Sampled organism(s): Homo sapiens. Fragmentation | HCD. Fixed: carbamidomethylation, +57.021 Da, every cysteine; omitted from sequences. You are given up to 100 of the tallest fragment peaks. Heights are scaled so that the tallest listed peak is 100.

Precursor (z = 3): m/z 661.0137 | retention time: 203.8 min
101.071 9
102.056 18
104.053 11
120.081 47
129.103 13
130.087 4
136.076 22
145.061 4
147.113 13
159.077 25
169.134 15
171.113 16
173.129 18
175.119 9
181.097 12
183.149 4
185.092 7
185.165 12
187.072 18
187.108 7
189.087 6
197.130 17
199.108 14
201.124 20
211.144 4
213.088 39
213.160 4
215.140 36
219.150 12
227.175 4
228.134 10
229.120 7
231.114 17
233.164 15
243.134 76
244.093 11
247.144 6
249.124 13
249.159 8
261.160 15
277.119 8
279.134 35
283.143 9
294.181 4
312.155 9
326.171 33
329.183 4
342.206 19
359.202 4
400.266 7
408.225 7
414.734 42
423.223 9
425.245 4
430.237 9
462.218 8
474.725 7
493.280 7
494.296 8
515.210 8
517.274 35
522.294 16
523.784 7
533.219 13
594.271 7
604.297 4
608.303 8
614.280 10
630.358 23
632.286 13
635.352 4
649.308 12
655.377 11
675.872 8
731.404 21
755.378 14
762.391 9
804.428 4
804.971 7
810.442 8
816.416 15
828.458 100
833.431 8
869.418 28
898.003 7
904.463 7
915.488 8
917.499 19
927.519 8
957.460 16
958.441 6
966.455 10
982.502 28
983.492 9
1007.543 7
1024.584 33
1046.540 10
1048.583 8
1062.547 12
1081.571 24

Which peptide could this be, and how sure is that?
GSSDSVVPDLPVPTISAPSR
Confidence: 0.99

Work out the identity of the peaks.
y1 = 175.119 | y3 = 359.202 | y4 = 430.237 | y5 = 517.274 | y6 = 630.358 | y7 = 731.404 | y8 = 828.458 | y8(2+) = 414.734 | y9 = 927.519 | y10 = 1024.584 | b2 = 145.061 | b6 = 533.219 | b7 = 632.286 | b10 = 957.460 | y8-18 = 810.442 | y10-17 = 1007.543 | b6-18 = 515.210 | b7-18 = 614.280 | a7 = 604.297 | int(PVP) = 294.181 | int(VPD) = 312.155 | int(PDL) = 326.171 | int(PDLP) = 423.223 | int(PDLPV) = 522.294

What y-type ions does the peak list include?
y1, y3, y4, y5, y6, y7, y8, y9 and y10.

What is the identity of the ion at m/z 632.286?
m/z 632.286: b7, the first 7 residues (GSSDSVV), charge 1+.

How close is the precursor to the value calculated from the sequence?
Expected m/z 661.0127; deviation +1.5 ppm.

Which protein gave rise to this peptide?
LIM domain only protein 7 (LMO7, Q8WWI1), residues 1203 to 1222.